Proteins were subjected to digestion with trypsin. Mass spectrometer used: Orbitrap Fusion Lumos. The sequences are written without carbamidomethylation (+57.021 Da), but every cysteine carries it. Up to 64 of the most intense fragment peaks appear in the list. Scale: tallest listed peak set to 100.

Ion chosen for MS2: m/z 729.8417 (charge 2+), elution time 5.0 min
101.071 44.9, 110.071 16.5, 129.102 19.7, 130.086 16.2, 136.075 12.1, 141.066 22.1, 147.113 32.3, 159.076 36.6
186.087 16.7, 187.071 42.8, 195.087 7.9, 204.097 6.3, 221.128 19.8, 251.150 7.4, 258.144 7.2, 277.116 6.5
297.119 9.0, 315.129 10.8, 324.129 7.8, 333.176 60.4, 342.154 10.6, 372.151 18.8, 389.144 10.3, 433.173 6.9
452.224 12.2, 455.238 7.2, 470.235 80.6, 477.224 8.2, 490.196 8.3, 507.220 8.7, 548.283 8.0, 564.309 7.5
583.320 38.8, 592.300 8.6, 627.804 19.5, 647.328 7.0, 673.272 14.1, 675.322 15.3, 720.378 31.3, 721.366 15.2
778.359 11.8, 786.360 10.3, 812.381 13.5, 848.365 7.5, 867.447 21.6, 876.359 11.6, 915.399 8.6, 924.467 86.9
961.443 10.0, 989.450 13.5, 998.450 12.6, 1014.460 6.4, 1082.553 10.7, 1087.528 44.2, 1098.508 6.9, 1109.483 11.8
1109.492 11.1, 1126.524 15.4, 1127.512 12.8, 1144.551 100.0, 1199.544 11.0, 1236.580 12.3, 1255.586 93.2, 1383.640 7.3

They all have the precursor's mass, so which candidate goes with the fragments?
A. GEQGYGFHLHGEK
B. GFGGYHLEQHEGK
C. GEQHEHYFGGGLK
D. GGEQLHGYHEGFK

Candidate A, GEQGYGFHLHGEK. How many b and y ions match? 14 for A, 6 for B, 4 for C and 3 for D.

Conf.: confident
Identified fragments: 147.113: y1; 333.176: y3; 470.235: y4; 583.320: y5; 720.378: y6; 867.447: y7; 924.467: y8; 1087.528: y9; 1144.551: y10; 187.071: b2; 315.129: b3; 372.151: b4; 876.359: b8; 989.450: b9; 129.102: y1-18; 130.086: y1-17; 258.144: y2-18; 452.224: y4-18; 1255.586: y11-17; 627.804: y11-18^2+; 1383.640: y12-18; 297.119: b3-18; 1109.483: b10-17; 159.076: a2; 848.365: a8; 186.087: int QG; 195.087: int HG; 251.150: int HL; 324.129: int HGE; 342.154: int GFH; 455.238: int GFHL; 101.071: immonium Q; 110.071: immonium H; 136.075: immonium Y